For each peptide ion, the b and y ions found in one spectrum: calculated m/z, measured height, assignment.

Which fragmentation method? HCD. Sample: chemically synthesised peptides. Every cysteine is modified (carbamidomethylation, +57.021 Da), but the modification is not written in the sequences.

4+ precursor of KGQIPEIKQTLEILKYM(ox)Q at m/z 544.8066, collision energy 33
147.076 ... 385 "y1"
186.124 ... 39 "b2"
262.663 ... 16 "b5++"
294.112 ... 145 "y2"
314.182 ... 142 "b3"
327.184 ... 9 "b6++"
349.681 ... 93 "y5++"
406.223 ... 69 "y6++"
427.266 ... 999 "b4"
447.774 ... 12 "b8++"
457.175 ... 190 "y3"
511.803 ... 94 "b9++"
524.319 ... 24 "b5"
531.319 ... 10 "b14+++"
562.327 ... 474 "b10++"
583.987 ... 8 "y14+++"
585.270 ... 417 "y4"
618.869 ... 153 "b11++"
628.372 ... 40 "b16+++"
653.362 ... 169 "b6"
677.383 ... 23 "b17+++"
683.390 ... 240 "b12++"
698.354 ... 526 "y5"
739.932 ... 65 "b13++"
762.429 ... 10 "y12++"
766.446 ... 255 "b7"
796.475 ... 23 "b14++"
811.438 ... 211 "y6"
826.950 ... 9 "y13++"
875.476 ... 12 "y14++"
894.541 ... 68 "b8"
940.481 ... 118 "y7"
1022.599 ... 16 "b9"

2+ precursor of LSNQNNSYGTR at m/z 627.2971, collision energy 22
175.119 ... 93 "y1"
201.123 ... 96 "b2"
276.167 ... 56 "y2"
315.166 ... 73 "b3"
333.188 ... 326 "y3"
443.225 ... 156 "b4"
470.218 ... 68 "y8++"
496.251 ... 201 "y4"
527.239 ... 999 "y9++"
557.268 ... 77 "b5"
570.755 ... 421 "y10++"
583.283 ... 234 "y5"
671.311 ... 58 "b6"
697.326 ... 245 "y6"
758.343 ... 30 "b7"
811.369 ... 498 "y7"
921.406 ... 41 "b8"
939.428 ... 221 "y8"
1053.471 ... 162 "y9"
1079.475 ... 18 "b10"
1140.503 ... 97 "y10"

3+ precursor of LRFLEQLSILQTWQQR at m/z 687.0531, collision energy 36
175.119 ... 678 "y1"
431.236 ... 283 "y3"
617.315 ... 347 "y4"
659.388 ... 998 "b5"
718.363 ... 999 "y5"
787.446 ... 679 "b6"
846.422 ... 945 "y6"
959.506 ... 386 "y7"
987.562 ... 656 "b8"

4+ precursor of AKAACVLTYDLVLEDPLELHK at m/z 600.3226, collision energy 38
147.113 ... 144 "y1"
200.139 ... 135 "b2"
251.626 ... 77 "b5++"
271.176 ... 56 "b3"
284.172 ... 573 "y2"
301.160 ... 49 "b6++"
342.214 ... 96 "b4"
368.721 ... 283 "y6++"
397.256 ... 310 "y3"
408.226 ... 64 "b8++"
426.235 ... 66 "y7++"
490.756 ... 36 "y8++"
502.244 ... 365 "b5"
526.298 ... 206 "y4"
547.298 ... 108 "y9++"
596.832 ... 44 "y10++"
601.313 ... 800 "b6"
639.382 ... 122 "y5"
714.397 ... 165 "b7"
736.435 ... 999 "y6"
815.444 ... 95 "b8"
851.462 ... 358 "y7"
980.505 ... 335 "y8"
1093.589 ... 458 "y9"
1192.657 ... 118 "y10"
1206.619 ... 28 "b11"
1305.741 ... 21 "y11"
1420.768 ... 33 "y12"

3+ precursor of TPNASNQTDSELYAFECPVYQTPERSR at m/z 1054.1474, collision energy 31
175.119 ... 114 "y1"
199.108 ... 559 "b2"
209.630 ... 23 "y3++"
262.151 ... 63 "y2"
313.151 ... 316 "b3"
322.677 ... 76 "y5++"
373.201 ... 95 "y6++"
384.188 ... 556 "b4"
418.252 ... 116 "y3"
437.230 ... 80 "y7++"
471.220 ... 207 "b5"
518.762 ... 192 "y8++"
585.263 ... 126 "b6"
616.823 ... 378 "y10++"
644.347 ... 84 "y5"
696.838 ... 468 "y11++"
713.321 ... 119 "b7"
761.359 ... 197 "y12++"
814.369 ... 35 "b8"
834.894 ... 180 "y13++"
870.412 ... 376 "y14++"
929.396 ... 82 "b9"
951.944 ... 398 "y15++"
1008.486 ... 375 "y16++"
1036.517 ... 65 "y8"
1073.007 ... 128 "y17++"
1116.523 ... 963 "y18++"
1145.471 ... 29 "b11"
1174.037 ... 454 "y19++"
1224.560 ... 999 "y20++"
1258.555 ... 26 "b12"
1288.590 ... 366 "y21++"
1345.611 ... 658 "y22++"
1389.127 ... 990 "y23++"
1424.646 ... 637 "y24++"
1481.667 ... 432 "y25++"

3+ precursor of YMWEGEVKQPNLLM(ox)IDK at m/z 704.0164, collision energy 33
147.113 ... 182 "y1"
262.140 ... 261 "y2"
295.111 ... 310 "b2"
375.224 ... 194 "y3"
480.265 ... 110 "y8++"
481.190 ... 137 "b3"
522.259 ... 224 "y4"
608.342 ... 145 "y10++"
610.233 ... 74 "b4"
635.343 ... 181 "y5"
657.876 ... 70 "y11++"
748.427 ... 96 "y6"
750.908 ... 301 "y13++"
815.429 ... 272 "y14++"
862.470 ... 107 "y7"
908.469 ... 363 "y15++"
959.523 ... 999 "y8"
973.989 ... 60 "y16++"
1087.582 ... 183 "y9"
1215.677 ... 130 "y10"

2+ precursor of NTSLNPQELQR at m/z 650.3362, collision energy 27
175.119 ... 42 "y1"
216.098 ... 336 "b2"
303.130 ... 62 "b3"
303.178 ... 45 "y2"
385.711 ... 79 "y6++"
416.214 ... 39 "b4"
416.262 ... 49 "y3"
442.733 ... 52 "y7++"
499.275 ... 5 "y8++"
530.257 ... 77 "b5"
542.791 ... 10 "y9++"
545.304 ... 52 "y4"
593.315 ... 11 "y10++"
627.310 ... 6 "b6"
673.363 ... 36 "y5"
755.368 ... 4 "b7"
770.416 ... 999 "y6"
884.458 ... 475 "y7"
997.543 ... 161 "y8"
1084.575 ... 234 "y9"
1125.553 ... 3 "b10"
1185.622 ... 4 "y10"

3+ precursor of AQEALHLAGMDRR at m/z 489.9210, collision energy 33
166.114 ... 94 "y2++"
175.119 ... 346 "y1"
200.103 ... 223 "b2"
329.146 ... 56 "b3"
331.220 ... 209 "y2"
353.177 ... 48 "y6++"
400.183 ... 15 "b4"
409.719 ... 99 "y7++"
446.247 ... 17 "y3"
478.248 ... 378 "y8++"
534.790 ... 219 "y9++"
570.309 ... 457 "y10++"
634.309 ... 36 "y5"
634.830 ... 999 "y11++"
650.326 ... 19 "b6"
698.859 ... 73 "y12++"
705.346 ... 58 "y6"
763.410 ... 49 "b7"
818.430 ... 43 "y7"

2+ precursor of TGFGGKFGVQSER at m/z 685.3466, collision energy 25
159.076 ... 36 "b2"
175.119 ... 219 "y1"
304.162 ... 42 "y2"
306.145 ... 94 "b3"
363.166 ... 94 "b4"
391.194 ... 134 "y3"
420.188 ... 79 "b5"
475.756 ... 74 "y8++"
504.267 ... 155 "y9++"
519.252 ... 245 "y4"
532.778 ... 575 "y10++"
548.283 ... 363 "b6"
606.312 ... 655 "y11++"
618.321 ... 116 "y5"
634.823 ... 323 "y12++"
675.342 ... 800 "y6"
695.351 ... 350 "b7"
752.373 ... 62 "b8"
822.410 ... 999 "y7"
851.441 ... 135 "b9"
950.505 ... 97 "y8"
979.500 ... 68 "b10"
1007.527 ... 161 "y9"
1064.548 ... 268 "y10"
1066.532 ... 12 "b11"
1195.574 ... 121 "b12"
1211.617 ... 18 "y11"

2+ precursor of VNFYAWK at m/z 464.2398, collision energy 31
147.113 ... 285 "y1"
214.119 ... 636 "b2"
284.150 ... 9 "y4++"
333.192 ... 726 "y2"
357.684 ... 17 "y5++"
361.187 ... 89 "b3"
404.229 ... 677 "y3"
524.250 ... 7 "b4"
567.293 ... 533 "y4"
595.287 ... 5 "b5"
714.361 ... 999 "y5"
828.404 ... 925 "y6"

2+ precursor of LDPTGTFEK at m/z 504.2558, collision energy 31
147.113 ... 68 "y1"
229.118 ... 202 "b2"
276.155 ... 35 "y2"
341.674 ... 4 "y6++"
390.200 ... 999 "y7++"
423.224 ... 64 "y3"
447.714 ... 17 "y8++"
524.271 ... 31 "y4"
581.293 ... 292 "y5"
682.341 ... 446 "y6"
779.393 ... 631 "y7"
894.420 ... 70 "y8"

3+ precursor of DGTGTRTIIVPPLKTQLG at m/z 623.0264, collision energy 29
173.056 ... 9 "b2"
189.123 ... 51 "y2"
274.103 ... 9 "b3"
378.734 ... 70 "y7++"
401.706 ... 66 "b8++"
427.261 ... 999 "y8++"
458.248 ... 70 "b9++"
476.795 ... 12 "y9++"
507.783 ... 20 "b10++"
546.325 ... 26 "y5"
556.309 ... 13 "b11++"
588.274 ... 10 "b6"
659.409 ... 23 "y6"
689.321 ... 31 "b7"
802.405 ... 200 "b8"
839.978 ... 22 "b16++"
853.514 ... 576 "y8"
915.489 ... 360 "b9"
952.583 ... 26 "y9"
1014.558 ... 345 "b10"

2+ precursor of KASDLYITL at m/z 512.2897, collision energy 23
132.102 ... 249 "y1"
233.150 ... 780 "y2"
346.234 ... 33 "y3"
396.219 ... 45 "b7++"
446.742 ... 212 "b8++"
515.282 ... 62 "b5"
678.346 ... 336 "b6"
791.430 ... 999 "b7"
892.477 ... 370 "b8"

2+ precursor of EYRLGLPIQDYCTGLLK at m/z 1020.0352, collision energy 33
147.113 ... 540 "y1"
260.197 ... 743 "y2"
373.281 ... 163 "y3"
430.302 ... 367 "y4"
449.214 ... 213 "b3"
531.350 ... 232 "y5"
562.298 ... 84 "b4"
593.317 ... 123 "b10++"
619.320 ... 133 "b5"
654.337 ... 21 "y11++"
674.848 ... 63 "b11++"
691.381 ... 164 "y6"
732.404 ... 999 "b6"
754.864 ... 71 "b12++"
805.388 ... 22 "b13++"
829.457 ... 46 "b7"
833.898 ... 186 "b14++"
854.444 ... 381 "y7"
873.982 ... 58 "y15++"
890.440 ... 105 "b15++"
942.541 ... 356 "b8"
946.982 ... 51 "b16++"
955.514 ... 329 "y16++"
969.471 ... 157 "y8"
1070.599 ... 318 "b9"
1097.530 ... 99 "y9"
1185.626 ... 860 "b10"
1210.614 ... 22 "y10"
1307.666 ... 341 "y11"
1348.690 ... 185 "b11"
1477.772 ... 26 "y13"
1508.720 ... 90 "b12"
1609.768 ... 24 "b13"
1666.789 ... 102 "b14"
1779.873 ... 80 "b15"
1892.958 ... 26 "b16"